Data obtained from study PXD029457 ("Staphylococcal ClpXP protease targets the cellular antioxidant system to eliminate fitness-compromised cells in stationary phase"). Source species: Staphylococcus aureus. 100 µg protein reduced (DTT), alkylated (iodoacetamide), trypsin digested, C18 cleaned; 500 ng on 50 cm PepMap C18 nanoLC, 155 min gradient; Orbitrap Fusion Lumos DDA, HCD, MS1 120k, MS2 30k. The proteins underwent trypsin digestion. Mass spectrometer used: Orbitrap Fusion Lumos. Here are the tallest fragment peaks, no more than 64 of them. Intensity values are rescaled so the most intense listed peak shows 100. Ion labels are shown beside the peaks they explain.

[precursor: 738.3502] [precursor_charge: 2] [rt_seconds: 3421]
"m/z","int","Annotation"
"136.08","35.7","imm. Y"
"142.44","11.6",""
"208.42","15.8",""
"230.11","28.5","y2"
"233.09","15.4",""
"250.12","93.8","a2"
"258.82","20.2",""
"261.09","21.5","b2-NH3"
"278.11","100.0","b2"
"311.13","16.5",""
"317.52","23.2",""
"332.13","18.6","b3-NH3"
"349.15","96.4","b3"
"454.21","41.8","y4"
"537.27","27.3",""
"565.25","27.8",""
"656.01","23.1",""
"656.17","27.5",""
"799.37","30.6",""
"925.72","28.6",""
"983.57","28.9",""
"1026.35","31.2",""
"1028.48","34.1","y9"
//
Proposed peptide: NYAVDFAIQHSPN, probability 90%
Mods: none | Chemical formula: C66H94N18O21 | Mass error: +1.2 ppm | Share of listed intensity explained: 59% | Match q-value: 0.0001 | Neutral mass: 1474.686 Da | Cleavage: one end was not made by the enzyme